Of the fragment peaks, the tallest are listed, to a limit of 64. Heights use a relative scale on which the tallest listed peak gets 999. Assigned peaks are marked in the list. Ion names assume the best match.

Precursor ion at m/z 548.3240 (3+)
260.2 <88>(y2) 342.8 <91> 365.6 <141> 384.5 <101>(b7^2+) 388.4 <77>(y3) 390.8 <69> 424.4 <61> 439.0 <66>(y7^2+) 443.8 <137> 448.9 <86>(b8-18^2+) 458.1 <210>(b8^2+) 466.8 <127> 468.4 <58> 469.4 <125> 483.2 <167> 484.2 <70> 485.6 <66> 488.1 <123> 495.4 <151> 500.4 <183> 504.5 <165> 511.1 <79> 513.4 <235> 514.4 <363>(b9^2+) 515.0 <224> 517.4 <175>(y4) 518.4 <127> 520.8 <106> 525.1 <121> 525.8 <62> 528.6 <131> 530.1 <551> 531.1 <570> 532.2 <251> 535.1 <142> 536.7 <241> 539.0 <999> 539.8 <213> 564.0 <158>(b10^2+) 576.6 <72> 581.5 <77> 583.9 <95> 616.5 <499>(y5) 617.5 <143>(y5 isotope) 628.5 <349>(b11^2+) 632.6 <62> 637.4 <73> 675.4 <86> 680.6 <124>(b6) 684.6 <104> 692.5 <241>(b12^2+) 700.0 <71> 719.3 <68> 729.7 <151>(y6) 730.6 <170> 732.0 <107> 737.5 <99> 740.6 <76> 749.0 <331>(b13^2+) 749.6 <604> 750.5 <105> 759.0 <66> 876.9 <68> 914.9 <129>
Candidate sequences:
  DRPLVVSFLVEQLK: 99%
Modifications: none | Chemical formula: C76H127N19O21 | Theoretical neutral mass: 1641.9454 Da | Share of listed intensity explained: 29% | Neutral mass: 1641.950 Da | Order not fixed by the main ion series: D1-V6

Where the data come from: Derived from Selaginella moellendorffii. Sample conditions: run type: fraction series; material: green tissue; extract: native protein extract, size exclusion chromatography; fraction: SEC fraction 12. For digestion, trypsin was used. Source instrument: Orbitrap Fusion Lumos. MS2 resolution: low (0.5 m/z tolerance).